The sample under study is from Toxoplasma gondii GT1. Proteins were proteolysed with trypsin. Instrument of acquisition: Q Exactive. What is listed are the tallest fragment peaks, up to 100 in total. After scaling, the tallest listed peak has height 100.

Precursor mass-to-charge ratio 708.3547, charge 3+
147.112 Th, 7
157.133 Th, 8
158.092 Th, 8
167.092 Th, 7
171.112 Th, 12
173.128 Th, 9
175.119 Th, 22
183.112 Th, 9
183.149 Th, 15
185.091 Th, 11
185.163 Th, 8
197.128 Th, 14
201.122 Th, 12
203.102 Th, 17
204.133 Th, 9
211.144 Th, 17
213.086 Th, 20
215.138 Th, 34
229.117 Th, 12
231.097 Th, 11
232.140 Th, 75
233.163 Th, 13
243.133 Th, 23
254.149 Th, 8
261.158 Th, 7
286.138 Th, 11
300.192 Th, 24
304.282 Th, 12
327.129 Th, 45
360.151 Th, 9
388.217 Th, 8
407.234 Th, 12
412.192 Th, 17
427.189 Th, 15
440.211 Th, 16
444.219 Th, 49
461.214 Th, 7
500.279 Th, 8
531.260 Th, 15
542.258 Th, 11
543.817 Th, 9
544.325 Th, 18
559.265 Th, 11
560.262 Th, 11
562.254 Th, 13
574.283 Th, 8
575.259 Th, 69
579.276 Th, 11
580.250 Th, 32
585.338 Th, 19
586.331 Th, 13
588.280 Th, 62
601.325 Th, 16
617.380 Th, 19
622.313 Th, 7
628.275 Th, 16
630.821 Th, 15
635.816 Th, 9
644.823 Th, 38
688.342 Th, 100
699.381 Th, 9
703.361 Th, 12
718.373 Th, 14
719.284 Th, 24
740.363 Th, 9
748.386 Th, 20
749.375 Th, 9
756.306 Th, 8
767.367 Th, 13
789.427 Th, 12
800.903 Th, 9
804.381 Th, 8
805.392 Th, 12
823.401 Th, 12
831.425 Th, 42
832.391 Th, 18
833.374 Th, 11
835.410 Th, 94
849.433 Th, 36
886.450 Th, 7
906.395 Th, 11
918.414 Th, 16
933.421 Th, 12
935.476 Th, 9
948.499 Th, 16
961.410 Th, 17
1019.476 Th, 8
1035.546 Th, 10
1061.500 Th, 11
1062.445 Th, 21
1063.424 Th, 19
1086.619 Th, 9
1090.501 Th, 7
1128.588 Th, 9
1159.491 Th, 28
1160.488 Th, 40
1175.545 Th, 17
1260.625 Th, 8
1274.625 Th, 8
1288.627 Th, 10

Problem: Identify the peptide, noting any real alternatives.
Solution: GLVHGHFTPDNLFIMPDGR
ID confidence: 99%

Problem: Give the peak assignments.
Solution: {"y1 +R": 175.119, "y2 +G": 232.140, "y4 +PD": 444.219, "y5 +M": 575.259, "y6 +I": 688.342, "y7 +F": 835.410, "y8 +L": 948.499, "y11 +PDN": 1274.625, "b2 +GL": 171.112, "b6": 601.325, "b7 +F": 748.386, "b8 +T": 849.433, "b10 2+ +PD": 531.260, "b11 +N": 1175.545, "b11 2+": 588.280, "b12 +L": 1288.627, "b12 2+": 644.823, "y1-NH3": 158.092, "y4-NH3": 427.189, "b8-H2O": 831.425, "b11-H2O 2+": 579.276, "b12-H2O 2+": 635.816, "int(PD-CO)": 185.091, "int(PD)": 213.086, "int(LF-CO)": 233.163, "int(LF)": 261.158, "int(PDN)": 327.129, "int(PDNL)": 440.211}

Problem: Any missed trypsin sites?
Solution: No site was missed.